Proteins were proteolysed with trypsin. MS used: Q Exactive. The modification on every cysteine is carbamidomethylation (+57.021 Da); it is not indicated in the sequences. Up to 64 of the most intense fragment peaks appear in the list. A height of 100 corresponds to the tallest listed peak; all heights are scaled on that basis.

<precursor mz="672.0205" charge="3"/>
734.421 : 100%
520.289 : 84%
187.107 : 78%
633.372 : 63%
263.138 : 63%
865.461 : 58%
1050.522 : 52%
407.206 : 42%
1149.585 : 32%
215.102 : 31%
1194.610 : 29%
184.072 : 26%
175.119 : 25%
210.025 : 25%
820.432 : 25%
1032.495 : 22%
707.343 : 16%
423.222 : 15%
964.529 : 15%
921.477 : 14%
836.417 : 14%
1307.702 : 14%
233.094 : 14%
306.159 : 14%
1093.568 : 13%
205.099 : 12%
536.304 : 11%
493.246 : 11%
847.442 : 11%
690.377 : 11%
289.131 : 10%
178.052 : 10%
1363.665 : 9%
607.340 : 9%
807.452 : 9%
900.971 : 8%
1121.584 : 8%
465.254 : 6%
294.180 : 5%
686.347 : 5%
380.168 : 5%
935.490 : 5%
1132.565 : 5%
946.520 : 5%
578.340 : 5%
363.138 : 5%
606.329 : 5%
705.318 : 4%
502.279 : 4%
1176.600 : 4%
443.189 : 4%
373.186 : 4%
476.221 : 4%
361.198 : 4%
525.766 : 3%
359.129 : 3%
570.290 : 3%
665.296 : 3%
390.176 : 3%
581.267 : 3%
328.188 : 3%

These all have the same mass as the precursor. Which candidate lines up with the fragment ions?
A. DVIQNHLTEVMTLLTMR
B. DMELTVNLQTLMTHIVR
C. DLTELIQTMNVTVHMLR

Option A, DVIQNHLTEVMTLLTMR. Count the b and y ions that match: 20 for A, 1 for B and 2 for C.

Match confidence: 99%
Peak labels:
- 175.119: y_1+
- 187.107: a_2+
- 205.099: MT-CO internal
- 215.102: b_2+
- 233.094: MT internal
- 289.131: y_2-NH3+
- 306.159: y_2+
- 328.188: b_3+
- 380.168: QNH internal
- 390.176: y_3-NH3+
- 407.206: y_3+
- 502.279: y_4-H2O+
- 520.289: y_4+
- 525.766: b_9++
- 570.290: b_5+
- 633.372: y_5+
- 707.343: b_6+
- 734.421: y_6+
- 820.432: b_7+
- 847.442: y_7-H2O+
- 865.461: y_7+
- 921.477: b_8+
- 946.520: y_8-H2O+
- 964.529: y_8+
- 1050.522: b_9+
- 1093.568: y_9+
- 1121.584: a_10+
- 1132.565: b_10-NH3+
- 1149.585: b_10+
- 1176.600: y_10-H2O+
- 1194.610: y_10+
- 1307.702: y_11+
- 1363.665: b_12-H2O+